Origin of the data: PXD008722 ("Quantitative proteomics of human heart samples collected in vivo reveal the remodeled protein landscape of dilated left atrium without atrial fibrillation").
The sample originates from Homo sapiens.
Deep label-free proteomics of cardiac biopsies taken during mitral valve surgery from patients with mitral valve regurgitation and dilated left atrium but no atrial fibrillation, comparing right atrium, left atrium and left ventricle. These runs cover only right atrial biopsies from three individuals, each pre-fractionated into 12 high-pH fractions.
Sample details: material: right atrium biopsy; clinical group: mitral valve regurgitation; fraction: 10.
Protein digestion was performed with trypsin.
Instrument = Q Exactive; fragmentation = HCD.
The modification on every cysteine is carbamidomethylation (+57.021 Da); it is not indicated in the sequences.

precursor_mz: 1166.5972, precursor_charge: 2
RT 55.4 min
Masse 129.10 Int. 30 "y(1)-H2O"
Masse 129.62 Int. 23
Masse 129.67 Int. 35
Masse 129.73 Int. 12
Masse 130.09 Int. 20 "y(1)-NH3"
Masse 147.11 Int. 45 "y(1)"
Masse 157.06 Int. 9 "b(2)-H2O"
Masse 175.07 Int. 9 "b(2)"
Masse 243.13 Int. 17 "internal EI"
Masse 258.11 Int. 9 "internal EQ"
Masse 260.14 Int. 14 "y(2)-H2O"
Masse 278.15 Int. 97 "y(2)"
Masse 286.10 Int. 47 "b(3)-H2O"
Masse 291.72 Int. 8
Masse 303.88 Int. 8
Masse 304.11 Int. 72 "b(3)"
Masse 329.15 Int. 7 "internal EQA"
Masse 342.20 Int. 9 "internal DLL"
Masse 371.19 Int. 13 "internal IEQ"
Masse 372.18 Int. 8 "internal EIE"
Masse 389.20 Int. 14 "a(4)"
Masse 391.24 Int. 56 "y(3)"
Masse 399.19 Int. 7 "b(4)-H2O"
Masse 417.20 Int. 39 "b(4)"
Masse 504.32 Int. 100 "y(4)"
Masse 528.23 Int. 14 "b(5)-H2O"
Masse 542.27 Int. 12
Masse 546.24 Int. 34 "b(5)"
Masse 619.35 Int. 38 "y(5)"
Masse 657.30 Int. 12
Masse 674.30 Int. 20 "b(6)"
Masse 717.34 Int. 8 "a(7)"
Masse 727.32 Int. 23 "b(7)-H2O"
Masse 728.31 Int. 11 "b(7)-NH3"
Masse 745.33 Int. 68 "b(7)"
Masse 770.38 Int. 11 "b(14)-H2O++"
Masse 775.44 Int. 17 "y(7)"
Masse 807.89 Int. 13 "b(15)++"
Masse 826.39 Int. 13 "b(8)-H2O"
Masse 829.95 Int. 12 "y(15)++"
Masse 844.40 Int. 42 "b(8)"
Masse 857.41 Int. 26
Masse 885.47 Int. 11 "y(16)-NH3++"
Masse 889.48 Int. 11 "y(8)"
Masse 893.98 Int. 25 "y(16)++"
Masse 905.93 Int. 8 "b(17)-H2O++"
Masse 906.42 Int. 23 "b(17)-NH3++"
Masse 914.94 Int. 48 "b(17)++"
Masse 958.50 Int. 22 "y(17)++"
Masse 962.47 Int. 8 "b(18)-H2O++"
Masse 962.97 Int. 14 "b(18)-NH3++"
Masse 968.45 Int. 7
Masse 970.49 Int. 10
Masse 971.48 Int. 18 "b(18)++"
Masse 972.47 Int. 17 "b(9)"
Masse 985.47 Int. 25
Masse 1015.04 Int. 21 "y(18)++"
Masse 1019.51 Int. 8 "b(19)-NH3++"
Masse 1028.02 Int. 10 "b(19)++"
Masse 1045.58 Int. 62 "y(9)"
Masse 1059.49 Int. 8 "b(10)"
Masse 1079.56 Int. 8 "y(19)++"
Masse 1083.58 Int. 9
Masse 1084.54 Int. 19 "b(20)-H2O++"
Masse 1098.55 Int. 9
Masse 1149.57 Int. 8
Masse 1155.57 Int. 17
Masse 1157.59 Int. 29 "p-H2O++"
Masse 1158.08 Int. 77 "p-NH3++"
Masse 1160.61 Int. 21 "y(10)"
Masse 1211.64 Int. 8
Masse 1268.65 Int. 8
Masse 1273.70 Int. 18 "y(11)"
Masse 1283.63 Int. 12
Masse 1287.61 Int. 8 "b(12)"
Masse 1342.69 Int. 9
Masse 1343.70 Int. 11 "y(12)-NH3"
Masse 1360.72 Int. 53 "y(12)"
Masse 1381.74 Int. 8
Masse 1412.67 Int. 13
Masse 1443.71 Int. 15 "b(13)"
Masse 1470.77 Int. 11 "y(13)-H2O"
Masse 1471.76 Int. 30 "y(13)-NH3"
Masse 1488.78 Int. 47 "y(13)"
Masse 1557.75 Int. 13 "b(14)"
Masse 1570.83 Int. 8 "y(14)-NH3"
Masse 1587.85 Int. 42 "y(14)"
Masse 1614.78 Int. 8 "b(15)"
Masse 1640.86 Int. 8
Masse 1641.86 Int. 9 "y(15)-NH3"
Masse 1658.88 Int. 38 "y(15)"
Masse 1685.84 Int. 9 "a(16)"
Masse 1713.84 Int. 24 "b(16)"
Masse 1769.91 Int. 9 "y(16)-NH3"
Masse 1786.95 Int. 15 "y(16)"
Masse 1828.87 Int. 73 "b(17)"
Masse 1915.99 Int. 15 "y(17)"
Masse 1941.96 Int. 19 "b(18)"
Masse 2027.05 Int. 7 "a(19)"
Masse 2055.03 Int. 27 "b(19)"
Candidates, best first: {"SSEIEQAVQSLDRNGVDLLMK": 0.99}
Modifications: none | Calculated monoisotopic mass: 2331.1740 Da | Precursor mass error: +2.5 ppm | Matched intensity: 87% | Bond coverage: 19 of 20 | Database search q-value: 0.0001 | From protein: Actin-related protein 2/3 complex subunit 5-like protein (ARPC5L, Q9BPX5) | Taxon: Homo sapiens | Neutral mass: 2331.180 Da | Order not fixed by the main ion series: none